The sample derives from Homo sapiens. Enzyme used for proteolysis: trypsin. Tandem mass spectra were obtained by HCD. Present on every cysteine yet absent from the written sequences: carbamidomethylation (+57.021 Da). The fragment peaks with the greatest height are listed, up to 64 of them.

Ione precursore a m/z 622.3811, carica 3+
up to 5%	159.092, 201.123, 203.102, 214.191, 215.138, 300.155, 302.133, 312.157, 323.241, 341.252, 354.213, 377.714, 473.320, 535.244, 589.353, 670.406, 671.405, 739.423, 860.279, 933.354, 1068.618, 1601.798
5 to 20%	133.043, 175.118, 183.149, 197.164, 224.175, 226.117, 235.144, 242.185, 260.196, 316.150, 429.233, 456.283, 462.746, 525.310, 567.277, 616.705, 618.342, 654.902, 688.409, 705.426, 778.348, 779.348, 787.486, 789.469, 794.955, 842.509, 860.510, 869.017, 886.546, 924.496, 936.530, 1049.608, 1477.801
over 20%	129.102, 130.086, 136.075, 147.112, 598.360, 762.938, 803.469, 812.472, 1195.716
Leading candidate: KLVDTLPQKPRESIIK (prob. 0.99)
Chemical formula: C84H149N23O24
Intensity explained: 68%
Backbone bonds with an ion: 10 of 15
Protein's organism: Homo sapiens
Neutral mass: 1864.121 Da
Peak annotations:
  129.102 y1-H2O
  130.086 y1-NH3
  147.112 y1
  201.123 int SI
  214.191 a2
  215.138 int TL
  224.175 b2-H2O
  226.117 int PQ
  242.185 b2
  260.196 y2
  316.150 int VDT
  323.241 b3-H2O
  341.252 b3
  354.213 int PQK
  429.233 int LVDT
  456.283 b4
  589.353 y5
  598.360 y10²⁺
  616.705 parent-NH3³⁺
  654.902 y11²⁺
  670.406 b6
  705.426 y12²⁺
  762.938 y13²⁺
  794.955 b14-NH3²⁺
  803.469 b14²⁺
  812.472 y14²⁺
  842.509 y7
  860.510 y15-NH3²⁺
  869.017 y15²⁺
  1195.716 y10